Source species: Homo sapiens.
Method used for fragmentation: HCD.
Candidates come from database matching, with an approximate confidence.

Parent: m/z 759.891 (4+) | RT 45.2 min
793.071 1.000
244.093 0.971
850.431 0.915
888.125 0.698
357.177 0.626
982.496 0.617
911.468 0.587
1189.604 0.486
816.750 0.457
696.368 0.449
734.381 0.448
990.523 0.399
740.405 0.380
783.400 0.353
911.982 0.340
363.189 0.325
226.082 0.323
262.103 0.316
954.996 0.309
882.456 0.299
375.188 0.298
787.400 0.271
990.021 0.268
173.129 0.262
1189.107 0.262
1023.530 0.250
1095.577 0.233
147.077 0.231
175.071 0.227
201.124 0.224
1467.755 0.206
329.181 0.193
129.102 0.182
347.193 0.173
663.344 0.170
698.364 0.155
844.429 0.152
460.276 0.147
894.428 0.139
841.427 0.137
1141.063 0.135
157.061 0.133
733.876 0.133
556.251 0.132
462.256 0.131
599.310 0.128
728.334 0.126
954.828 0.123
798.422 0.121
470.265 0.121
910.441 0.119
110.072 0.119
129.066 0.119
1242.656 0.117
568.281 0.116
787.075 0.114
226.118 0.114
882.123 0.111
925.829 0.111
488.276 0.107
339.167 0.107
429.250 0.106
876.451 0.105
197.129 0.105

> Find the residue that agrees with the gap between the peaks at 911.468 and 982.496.
The match is alanine (A): gap 71.028, residue mass 71.037.

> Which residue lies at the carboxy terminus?
Lysine (K)

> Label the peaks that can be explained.
| m/z | ion |
|---|---|
| 363.189 | y(3) +SEK |
| 462.256 | y(4) +V |
| 599.310 | y(5) +H |
| 696.368 | y(6) +P |
| 783.400 | y(7) +S |
| 911.468 | y(8) +Q |
| 982.496 | y(9) +A |
| 1095.577 | y(10) +L |
| 1242.656 | y(11) +F |
| 1467.755 | y(14) +PGA |
| 734.381 | y(14)++ |
| 798.422 | y(15)++ +K |
| 954.996 | y(18)++ +SPE |
| 1023.530 | y(19)++ +H |
| 1189.107 | y(22)++ +PSF |
| 793.071 | y(22)+++ |
| 816.750 | y(23)+++ +A |
| 850.431 | y(24)+++ +T |
| 888.125 | y(25)+++ +L |
| 925.829 | y(26)+++ +L |
| 954.828 | y(27)+++ +S |
| 175.071 | b(2) +SS |
| 262.103 | b(3) +S |
| 375.188 | b(4) +L |
| 488.276 | b(5) +L |
| 844.429 | b(9) |
| 129.102 | y(1)-H2O |
| 894.428 | y(8)-NH3 |
| 157.061 | b(2)-H2O |
| 244.093 | b(3)-H2O |
| 357.177 | b(4)-H2O |
| 470.265 | b(5)-H2O |
| 147.077 | a(2) |
| 347.193 | a(4) |
| 460.276 | a(5) |
| 129.066 | internal-GA |
| 173.129 | internal-SL-CO |
| 201.124 | internal-SL |
| 226.118 | internal-PGA |
| 556.251 | internal-PSFHS |
| 110.072 | immonium H |
| 1189.604 | y(22)++ iso1 |

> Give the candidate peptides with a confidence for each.
SSSLLTAPSFHSPEKPGAFLAQSPHVSEK, very strong, 99%

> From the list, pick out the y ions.
y3, y4, y5, y6, y7, y8, y9, y10, y11, y14, y15, y18, y19, y22, y23, y24, y25, y26 and y27.